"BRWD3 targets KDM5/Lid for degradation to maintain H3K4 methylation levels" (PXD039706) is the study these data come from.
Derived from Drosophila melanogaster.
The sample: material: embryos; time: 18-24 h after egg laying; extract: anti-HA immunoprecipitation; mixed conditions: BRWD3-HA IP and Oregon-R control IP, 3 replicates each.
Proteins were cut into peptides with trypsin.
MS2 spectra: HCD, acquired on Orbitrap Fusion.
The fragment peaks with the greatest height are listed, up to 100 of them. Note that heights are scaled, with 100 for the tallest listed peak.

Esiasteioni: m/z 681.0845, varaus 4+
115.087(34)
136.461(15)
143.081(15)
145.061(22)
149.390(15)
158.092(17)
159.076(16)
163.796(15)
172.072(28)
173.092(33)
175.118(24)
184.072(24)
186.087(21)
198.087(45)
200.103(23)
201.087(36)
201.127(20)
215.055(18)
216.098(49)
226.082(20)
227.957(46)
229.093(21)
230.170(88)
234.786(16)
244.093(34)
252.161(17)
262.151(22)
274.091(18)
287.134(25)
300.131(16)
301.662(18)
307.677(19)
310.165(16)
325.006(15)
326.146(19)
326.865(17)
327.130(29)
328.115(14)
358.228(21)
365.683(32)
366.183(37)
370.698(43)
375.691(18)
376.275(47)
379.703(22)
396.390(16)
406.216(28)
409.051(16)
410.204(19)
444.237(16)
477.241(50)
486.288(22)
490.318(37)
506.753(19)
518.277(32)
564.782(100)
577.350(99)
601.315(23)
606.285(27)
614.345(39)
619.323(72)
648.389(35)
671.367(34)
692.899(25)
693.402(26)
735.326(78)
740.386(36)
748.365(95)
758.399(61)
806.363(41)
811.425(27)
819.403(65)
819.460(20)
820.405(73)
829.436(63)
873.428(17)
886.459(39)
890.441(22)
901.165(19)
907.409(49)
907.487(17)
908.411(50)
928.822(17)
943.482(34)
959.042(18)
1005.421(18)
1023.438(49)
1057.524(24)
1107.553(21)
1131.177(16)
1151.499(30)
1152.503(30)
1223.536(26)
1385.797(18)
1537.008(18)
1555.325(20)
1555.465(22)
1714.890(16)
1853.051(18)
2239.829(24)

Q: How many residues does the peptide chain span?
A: Length: 26 residues.

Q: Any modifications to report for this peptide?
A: Yes: a TMT 6/10/11-plex tag on the N-terminus and a TMT 6/10/11-plex tag on K26.

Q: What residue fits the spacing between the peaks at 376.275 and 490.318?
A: gap=114.043; residue=asparagine (N); residue mass=114.043

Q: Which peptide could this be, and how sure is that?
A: [TMT6plex]-QQQGSAGGNAAGSAAEGSGSGNASNK[TMT6plex]
Confidence in the match: 0.99

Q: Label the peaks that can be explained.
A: 577.35 = y3, 230.17 = cleaved tag, 829.44 = b6, 758.40 = b5, 216.10 = GSA internal, 376.28 = y1, 198.09 = GSA-H2O internal, 614.35 = b3, 886.46 = b7, 490.32 = y2, 740.39 = b5-H2O, 648.39 = y4, 671.37 = b4, 943.48 = b8, 811.43 = b6-H2O, 287.13 = AAGS internal, 1057.52 = b9, 200.10 = AAG internal, 486.29 = b2, 358.23 = b1, 229.09 = GGN internal, 1107.55 = y10, 186.09 = AGG internal, 819.46 = y6, 300.13 = AGGN internal

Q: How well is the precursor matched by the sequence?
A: Referenced to the computed m/z of 681.0852, the error is -1.0 ppm.

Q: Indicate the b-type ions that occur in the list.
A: b1, b2, b3, b4, b5, b6, b7, b8 and b9.

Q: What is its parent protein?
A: Coatomer subunit beta (betaCOP, P45437), residues 502 to 527.